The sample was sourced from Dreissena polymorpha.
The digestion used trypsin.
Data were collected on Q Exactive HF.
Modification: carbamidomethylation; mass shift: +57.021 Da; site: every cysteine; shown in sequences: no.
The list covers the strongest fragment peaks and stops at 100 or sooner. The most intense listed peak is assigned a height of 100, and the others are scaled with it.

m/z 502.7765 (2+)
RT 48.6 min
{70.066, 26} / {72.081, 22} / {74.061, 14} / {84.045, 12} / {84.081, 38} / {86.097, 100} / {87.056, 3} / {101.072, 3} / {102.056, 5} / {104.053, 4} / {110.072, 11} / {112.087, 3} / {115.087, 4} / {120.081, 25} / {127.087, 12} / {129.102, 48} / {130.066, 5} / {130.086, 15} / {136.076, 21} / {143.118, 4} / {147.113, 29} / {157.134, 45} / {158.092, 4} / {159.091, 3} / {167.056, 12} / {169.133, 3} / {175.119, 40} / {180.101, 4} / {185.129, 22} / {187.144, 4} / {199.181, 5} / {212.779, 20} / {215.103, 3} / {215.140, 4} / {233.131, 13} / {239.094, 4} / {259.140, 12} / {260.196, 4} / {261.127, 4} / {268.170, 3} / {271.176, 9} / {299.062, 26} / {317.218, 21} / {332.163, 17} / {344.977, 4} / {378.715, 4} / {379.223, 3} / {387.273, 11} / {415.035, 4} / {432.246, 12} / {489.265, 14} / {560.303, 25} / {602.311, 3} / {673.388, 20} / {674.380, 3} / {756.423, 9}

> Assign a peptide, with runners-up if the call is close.
ALM[Oxidation]LAGN[Deamidated]GLK - 0.99

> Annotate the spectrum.
| m/z | ion |
|---|---|
| 84.081 | imm K-NH3 |
| 86.097 | imm L/I |
| 104.053 | imm M |
| 129.102 | y1-H2O+ |
| 130.086 | y1-NH3+ |
| 147.113 | y1+ |
| 157.134 | a2+ |
| 185.129 | b2+ |
| 233.131 | LM[Oxidation]-CO internal |
| 260.196 | y2+ |
| 261.127 | LM[Oxidation] internal |
| 317.218 | y3+ |
| 332.163 | b3+ |
| 432.246 | y4+ |
| 489.265 | y5+ |
| 560.303 | y6+ |
| 673.388 | y7+ |
| 756.423 | y8-CH4SO+ |

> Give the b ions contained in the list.
b2 and b3.

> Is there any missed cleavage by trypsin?
No site was missed.